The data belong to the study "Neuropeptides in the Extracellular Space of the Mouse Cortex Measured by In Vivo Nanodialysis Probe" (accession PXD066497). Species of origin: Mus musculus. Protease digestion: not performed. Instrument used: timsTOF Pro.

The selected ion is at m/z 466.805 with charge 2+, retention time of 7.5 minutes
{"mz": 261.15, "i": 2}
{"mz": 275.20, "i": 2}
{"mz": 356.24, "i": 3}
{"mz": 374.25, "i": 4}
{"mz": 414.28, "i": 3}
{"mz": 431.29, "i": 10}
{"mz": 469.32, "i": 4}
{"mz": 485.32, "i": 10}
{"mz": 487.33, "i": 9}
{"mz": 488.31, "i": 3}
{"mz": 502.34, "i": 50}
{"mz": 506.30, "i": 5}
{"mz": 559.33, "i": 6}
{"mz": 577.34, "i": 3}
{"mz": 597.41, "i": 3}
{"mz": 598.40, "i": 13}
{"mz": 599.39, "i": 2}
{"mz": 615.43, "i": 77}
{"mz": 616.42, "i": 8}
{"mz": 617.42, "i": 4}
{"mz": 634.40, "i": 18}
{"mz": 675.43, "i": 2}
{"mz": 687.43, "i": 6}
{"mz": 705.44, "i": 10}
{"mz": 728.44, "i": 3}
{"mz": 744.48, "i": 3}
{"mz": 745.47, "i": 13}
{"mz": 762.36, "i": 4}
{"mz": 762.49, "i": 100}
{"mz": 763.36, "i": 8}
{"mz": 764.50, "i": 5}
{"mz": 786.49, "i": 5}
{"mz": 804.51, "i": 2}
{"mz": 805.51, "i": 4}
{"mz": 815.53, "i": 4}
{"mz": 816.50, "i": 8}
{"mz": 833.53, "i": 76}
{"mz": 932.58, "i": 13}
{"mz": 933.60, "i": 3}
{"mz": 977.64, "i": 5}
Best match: VAFLARKK
How sure: almost certain, 99%
Not ruled out: -
Chemical formula: C44H77N13O9
Calculated mass: 931.5967 Da
Protein: Cell cycle exit and neuronal differentiation protein 1 (Cend1, Q9JKC6)
Location: 142-149
Protein's organism: Mus musculus
Assignments: 275.20 y2; 502.34 y4; 615.43 y5; 762.49 y6; 833.53 y7; 786.49 b7; 414.28 y3-NH3; 485.32 y4-NH3; 598.40 y5-NH3; 745.47 y6-NH3; 816.50 y7-NH3; 356.24 int ARK